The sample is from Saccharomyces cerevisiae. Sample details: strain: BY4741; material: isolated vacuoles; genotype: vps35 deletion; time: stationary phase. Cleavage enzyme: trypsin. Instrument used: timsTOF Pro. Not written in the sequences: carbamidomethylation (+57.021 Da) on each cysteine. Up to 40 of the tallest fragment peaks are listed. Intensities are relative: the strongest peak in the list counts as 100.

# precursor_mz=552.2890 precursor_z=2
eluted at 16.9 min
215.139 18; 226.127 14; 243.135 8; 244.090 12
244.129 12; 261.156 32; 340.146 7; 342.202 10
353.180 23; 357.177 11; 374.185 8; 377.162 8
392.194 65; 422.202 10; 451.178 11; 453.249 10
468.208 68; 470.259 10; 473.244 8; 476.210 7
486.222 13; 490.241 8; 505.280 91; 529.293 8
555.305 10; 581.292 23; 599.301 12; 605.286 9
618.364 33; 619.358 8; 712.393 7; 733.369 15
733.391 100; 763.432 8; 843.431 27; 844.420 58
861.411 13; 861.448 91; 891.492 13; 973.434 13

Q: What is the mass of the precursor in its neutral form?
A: Using (m/z − 1.00728) × 2, the mass is 1102.563 Da.

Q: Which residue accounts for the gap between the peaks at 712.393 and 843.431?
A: Spacing 131.038 -> methionine (M), residue mass 131.040.

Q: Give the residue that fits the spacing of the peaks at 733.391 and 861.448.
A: Between the peaks lies a gap of 128.057, matching glutamine (Q), for which the residue mass is 128.059.

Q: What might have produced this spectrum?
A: EIQDLLMNK
Probability: 99%
Other candidates: none found

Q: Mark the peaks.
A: 215.139 is a2 | 243.135 is b2 | 244.129 is y2-NH3 | 261.156 is y2 | 342.202 is int. DLL | 353.180 is b3-H2O | 357.177 is int. IQD | 374.185 is y3-H2O | 392.194 is y3 | 468.208 is b4-H2O | 470.259 is int. IQDL | 473.244 is int. DLLM | 486.222 is b4 | 505.280 is y4 | 581.292 is b5-H2O | 599.301 is b5 | 618.364 is y5 | 712.393 is b6 | 733.391 is y6 | 843.431 is b7 | 844.420 is y7-NH3 | 861.448 is y7

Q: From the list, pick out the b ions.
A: b2, b4, b5, b6 and b7.

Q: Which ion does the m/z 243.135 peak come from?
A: The ion observed at m/z 243.135 is b2. It represents the first 2 residues (EI), charge 1+.

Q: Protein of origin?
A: Protein transport protein DSL1 (DSL1, P53847), residues 332 to 340.

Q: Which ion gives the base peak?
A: m/z 733.391 is labelled y6, which refers to the last 6 residues (DLLMNK), charge 1+.